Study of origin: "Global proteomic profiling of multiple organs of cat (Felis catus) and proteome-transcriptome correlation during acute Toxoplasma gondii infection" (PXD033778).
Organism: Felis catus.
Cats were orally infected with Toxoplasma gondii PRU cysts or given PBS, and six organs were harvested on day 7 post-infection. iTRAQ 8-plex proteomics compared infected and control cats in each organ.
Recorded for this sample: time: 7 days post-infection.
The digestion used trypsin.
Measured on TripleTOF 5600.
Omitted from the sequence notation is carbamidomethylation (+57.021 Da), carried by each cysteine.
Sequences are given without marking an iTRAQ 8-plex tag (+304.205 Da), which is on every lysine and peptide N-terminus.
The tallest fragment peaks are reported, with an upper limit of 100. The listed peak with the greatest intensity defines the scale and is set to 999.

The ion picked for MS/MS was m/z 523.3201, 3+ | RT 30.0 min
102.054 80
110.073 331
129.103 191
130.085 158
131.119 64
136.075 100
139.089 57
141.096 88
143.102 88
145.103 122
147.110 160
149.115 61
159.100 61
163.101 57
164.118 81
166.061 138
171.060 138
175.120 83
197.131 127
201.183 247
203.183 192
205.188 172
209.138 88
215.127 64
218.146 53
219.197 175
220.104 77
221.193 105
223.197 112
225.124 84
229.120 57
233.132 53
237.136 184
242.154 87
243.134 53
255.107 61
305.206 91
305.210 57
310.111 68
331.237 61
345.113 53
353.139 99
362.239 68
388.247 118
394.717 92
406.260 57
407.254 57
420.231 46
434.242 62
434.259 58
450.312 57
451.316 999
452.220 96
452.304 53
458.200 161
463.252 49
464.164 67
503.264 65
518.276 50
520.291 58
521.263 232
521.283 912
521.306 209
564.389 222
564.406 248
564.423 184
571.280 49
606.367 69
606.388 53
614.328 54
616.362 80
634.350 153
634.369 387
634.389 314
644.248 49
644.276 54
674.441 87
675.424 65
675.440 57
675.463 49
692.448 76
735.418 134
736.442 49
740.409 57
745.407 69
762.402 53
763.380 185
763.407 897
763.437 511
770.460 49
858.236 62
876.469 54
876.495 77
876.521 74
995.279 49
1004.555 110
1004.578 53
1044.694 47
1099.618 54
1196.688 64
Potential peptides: {"TDLEIQIK": 0.99}
Modified residues: only the fixed ones; Formula: C56[13C]14H122N16[15N]2O21; Share of listed intensity explained: 34%; Protein's organism: Felis catus; Residues the ladder does not order: none
Identified fragments: 451.32 y1, 564.41 y2, 692.45 y3, 406.26 b1, 521.28 b2, 634.37 b3, 763.41 b4, 876.50 b5, 1004.56 b6, 675.44 y3-NH3, 616.36 b3-H2O, 745.41 b4-H2O, 1099.62 b7-H2O, 606.37 a3, 735.42 a4, 102.05 Imm-E, 305.21 cleaved tag